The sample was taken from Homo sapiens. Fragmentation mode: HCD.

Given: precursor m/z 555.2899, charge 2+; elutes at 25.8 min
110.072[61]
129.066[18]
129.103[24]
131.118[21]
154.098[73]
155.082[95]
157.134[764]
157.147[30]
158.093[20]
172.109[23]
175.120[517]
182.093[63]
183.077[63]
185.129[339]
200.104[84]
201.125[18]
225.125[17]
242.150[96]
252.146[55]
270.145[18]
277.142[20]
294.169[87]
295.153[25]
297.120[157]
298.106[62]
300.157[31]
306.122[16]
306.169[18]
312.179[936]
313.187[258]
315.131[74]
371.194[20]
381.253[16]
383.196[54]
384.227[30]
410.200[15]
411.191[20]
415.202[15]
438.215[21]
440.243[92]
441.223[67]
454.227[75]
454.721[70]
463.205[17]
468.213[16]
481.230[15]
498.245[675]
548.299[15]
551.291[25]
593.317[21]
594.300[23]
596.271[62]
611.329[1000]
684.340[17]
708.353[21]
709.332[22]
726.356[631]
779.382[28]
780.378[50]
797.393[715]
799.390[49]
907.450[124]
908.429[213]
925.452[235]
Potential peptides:
1. ALQADLGEHR (prob. 99%)
Formula: C46H76N16O16
Error: +2.5 ppm
Backbone bonds with an ion: 8 of 9
Organism: Homo sapiens
Precursor neutral mass: 1108.565 Da
Explained peaks: 175.120 = y1, 312.179 = y2, 441.223 = y3, 498.245 = y4, 611.329 = y5, 306.169 = y5²⁺, 726.356 = y6, 797.393 = y7, 925.452 = y8, 185.129 = b2, 313.187 = b3, 384.227 = b4, 158.093 = y1-NH3, 294.169 = y2-H2O, 295.153 = y2-NH3, 593.317 = y5-H2O, 594.300 = y5-NH3, 709.332 = y6-NH3, 779.382 = y7-H2O, 907.450 = y8-H2O, 908.429 = y8-NH3, 454.227 = y8-H2O²⁺, 454.721 = y8-NH3²⁺, 157.134 = a2, 172.109 = QA-CO internal, 200.104 = QA internal, 242.150 = LQ internal, 300.157 = ADL internal, 315.131 = QAD internal, 110.072 = imm(H)